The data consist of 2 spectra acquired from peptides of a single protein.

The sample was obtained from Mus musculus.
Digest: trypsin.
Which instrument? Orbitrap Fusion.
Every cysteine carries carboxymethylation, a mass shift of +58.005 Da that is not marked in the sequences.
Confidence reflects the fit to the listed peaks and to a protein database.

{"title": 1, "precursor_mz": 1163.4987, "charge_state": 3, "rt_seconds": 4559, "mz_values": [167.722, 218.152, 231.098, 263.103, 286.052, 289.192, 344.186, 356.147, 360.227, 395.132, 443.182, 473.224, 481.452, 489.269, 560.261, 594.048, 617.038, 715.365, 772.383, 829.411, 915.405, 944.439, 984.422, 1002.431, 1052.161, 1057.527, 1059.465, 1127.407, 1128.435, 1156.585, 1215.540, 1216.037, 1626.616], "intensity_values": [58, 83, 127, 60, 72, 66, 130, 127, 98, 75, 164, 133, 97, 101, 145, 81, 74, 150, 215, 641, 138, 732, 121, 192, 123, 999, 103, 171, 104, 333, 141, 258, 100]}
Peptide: TELESPEESGPPEDEEDAEDFVIDGGPEEAAAK, near certain, 99%
Annotation: y2 (218.152), b2 (231.098), internal-DF (263.103), y3 (289.192), b3 (344.186), internal-PEE (356.147), y4 (360.227), internal-ESPE (443.182), b4 (473.224), y5 (489.269), b5 (560.261), y7 (715.365), y8 (772.383), y9 (829.411), b8 (915.405), y10 (944.439), b9-H2O (984.422), b9 (1002.431), y11 (1057.527), b10 (1059.465), y12 (1156.585), y23 2+ (1215.540), y23 2+ isotope (1216.037)

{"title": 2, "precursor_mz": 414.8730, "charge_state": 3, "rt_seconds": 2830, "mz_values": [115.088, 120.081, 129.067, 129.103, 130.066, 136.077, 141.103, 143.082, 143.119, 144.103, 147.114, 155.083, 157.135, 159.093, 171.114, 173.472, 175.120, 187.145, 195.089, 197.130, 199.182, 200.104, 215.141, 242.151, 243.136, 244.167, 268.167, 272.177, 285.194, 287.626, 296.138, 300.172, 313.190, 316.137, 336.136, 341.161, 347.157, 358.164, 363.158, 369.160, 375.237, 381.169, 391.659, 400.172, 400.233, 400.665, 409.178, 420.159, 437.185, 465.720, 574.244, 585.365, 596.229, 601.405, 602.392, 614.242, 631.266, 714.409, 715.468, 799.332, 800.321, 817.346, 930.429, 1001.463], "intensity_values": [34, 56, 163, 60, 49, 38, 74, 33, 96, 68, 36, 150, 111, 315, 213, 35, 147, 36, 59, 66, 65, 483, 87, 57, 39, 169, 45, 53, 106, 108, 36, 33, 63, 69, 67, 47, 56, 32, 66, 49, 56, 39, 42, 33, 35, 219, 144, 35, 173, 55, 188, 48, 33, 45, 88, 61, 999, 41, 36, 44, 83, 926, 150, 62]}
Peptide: LGAALWGHTCR, near certain, 99%
Annotation: internal-AA-CO (115.088), internal-GA (129.067), internal-AA (143.082), a2 (143.119), Imm-W (159.093), b2 (171.114), y1 (175.120), internal-GH (195.089), internal-GAA (200.104), b3 (242.151), internal-LW-CO (272.177), a4 (285.194), y4 2+ (287.626), internal-GHT (296.138), internal-LW (300.172), b4 (313.190), y5 2+ (316.137), y2 (336.136), internal-WGH (381.169), y6-H2O 2+ (400.172), y6-NH3 2+ (400.665), y6 2+ (409.178), y3-NH3 (420.159), y3 (437.185), y7 2+ (465.720), y4 (574.244), y5-NH3 (614.242), y5 (631.266), y6-H2O (799.332), y6-NH3 (800.321), y6 (817.346), y7 (930.429), y8 (1001.463)

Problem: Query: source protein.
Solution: Protein tyrosine phosphatase receptor type C-associated protein (Ptprcap, Q64697).

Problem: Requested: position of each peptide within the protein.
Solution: LGAALWGHTCR (70-80), TELESPEESGPPEDEEDAEDFVIDGGPEEAAAK (95-127).

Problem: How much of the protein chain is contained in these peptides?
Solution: 44 of its 197 residues (22%).